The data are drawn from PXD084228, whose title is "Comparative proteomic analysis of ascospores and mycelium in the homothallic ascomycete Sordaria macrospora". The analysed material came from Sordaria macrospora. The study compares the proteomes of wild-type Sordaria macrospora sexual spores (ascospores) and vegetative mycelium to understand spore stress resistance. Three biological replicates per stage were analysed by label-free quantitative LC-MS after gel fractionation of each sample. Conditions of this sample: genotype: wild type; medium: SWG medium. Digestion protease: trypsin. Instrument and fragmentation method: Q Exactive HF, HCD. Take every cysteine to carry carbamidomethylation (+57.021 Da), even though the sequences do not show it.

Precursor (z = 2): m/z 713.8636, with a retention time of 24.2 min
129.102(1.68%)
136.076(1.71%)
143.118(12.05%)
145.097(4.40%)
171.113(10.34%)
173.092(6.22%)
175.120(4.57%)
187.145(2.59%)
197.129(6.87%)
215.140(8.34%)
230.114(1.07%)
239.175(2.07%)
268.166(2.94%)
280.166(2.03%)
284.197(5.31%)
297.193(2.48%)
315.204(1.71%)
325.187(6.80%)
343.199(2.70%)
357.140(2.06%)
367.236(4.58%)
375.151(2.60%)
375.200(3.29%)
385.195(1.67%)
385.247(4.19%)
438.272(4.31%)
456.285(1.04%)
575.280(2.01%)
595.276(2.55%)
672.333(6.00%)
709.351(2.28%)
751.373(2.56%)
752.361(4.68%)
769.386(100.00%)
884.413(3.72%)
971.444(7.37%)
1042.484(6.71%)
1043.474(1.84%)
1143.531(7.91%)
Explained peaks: 175.120 (y1), 375.200 (y3), 575.280 (y5), 672.333 (y6), 769.386 (y7), 385.195 (y7++), 884.413 (y8), 971.444 (y9), 1042.484 (y10), 1143.531 (y11), 171.113 (b2), 284.197 (b3), 385.247 (b4), 456.285 (b5), 751.373 (y7-H2O), 752.361 (y7-NH3), 367.236 (b4-H2O), 438.272 (b5-H2O), 143.118 (a2), 145.097 (int(TA-CO)), 173.092 (int(TA)), 187.145 (int(IT-CO)), 197.129 (int(IT-H2O)), 215.140 (int(IT)), 375.151 (int(TASD)), 595.276 (int(PPAEAE))
Putative IDs:
#1 GIITASDPPAEAER (99%)
Mods: none
Precursor mass error: +1.9 ppm
Cleavages seen: 10 of 13
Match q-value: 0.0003
Precursor neutral mass: 1425.713 Da
Order not fixed by the main ion series: G1-I2, A10-E11, A12-E13